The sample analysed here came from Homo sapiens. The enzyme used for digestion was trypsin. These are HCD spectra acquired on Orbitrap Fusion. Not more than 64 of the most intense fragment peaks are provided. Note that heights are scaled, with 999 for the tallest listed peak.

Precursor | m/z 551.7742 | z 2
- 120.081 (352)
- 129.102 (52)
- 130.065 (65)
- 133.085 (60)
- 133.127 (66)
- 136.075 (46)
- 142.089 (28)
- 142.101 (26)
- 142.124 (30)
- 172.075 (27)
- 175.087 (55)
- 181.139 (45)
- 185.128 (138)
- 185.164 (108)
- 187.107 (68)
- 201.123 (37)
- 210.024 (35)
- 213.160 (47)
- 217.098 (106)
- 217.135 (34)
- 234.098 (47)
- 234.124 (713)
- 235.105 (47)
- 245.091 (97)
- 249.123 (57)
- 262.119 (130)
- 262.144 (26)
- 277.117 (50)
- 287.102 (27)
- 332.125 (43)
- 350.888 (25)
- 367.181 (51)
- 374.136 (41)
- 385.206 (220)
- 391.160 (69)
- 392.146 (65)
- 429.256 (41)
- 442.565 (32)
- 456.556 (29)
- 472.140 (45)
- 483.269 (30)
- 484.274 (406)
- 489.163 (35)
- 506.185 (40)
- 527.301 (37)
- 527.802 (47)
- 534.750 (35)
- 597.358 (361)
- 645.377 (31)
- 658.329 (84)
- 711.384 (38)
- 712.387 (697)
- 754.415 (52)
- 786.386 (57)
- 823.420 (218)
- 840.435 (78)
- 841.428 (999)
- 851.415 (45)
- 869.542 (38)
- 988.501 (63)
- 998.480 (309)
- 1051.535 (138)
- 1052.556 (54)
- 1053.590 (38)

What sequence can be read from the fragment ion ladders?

Given a precursor m/z of 551.7742 and a charge of 2+, the neutral mass equals 1101.534 Da.

y series, read from the C-terminus, beginning at water plus a proton (19.018):
y1 185.128: +166.110 = R(+10.01)
y3 385.206: +200.078 = a gap that may be A + E (this step gives no order)
y4 484.274: +99.068 = V
y5 597.358: +113.084 = L/I
y6 712.387: +115.029 = D
y7 841.428: +129.041 = E
y8 988.501: +147.073 = F
From the last y ion to the whole peptide (MH+): 114.04 = N

b series, reading in from the N-terminus, initial value a proton (1.007):
b2 262.119: +261.112 = a gap that may be F + N (this step gives no order)
b3 391.160: +129.041 = E
b4 506.185: +115.025 = D

What the steps support is NFEDLV[200.078 Da]R(+10); they leave the rest open. Leu and Ile weigh the same, so both are written L.

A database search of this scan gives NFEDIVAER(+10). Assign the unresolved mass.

- AE: calculated 200.080, observed 200.078
Peptide mass: 1101.533 Da (calculated).

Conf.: confident, 99%
Fragment annotation:
* 120.081 = F immonium
* 185.128 = y1
* 185.164 = IV-CO internal
* 213.160 = IV internal
* 234.124 = a2
* 245.091 = b2-NH3
* 249.123 = FE-CO internal
* 262.119 = b2
* 277.117 = FE internal
* 374.136 = b3-NH3
* 385.206 = y3
* 391.160 = b3
* 392.146 = FED internal
* 484.274 = y4
* 489.163 = b4-NH3
* 506.185 = b4
* 597.358 = y5
* 712.387 = y6
* 823.420 = y7-H2O
* 841.428 = y7
* 988.501 = y8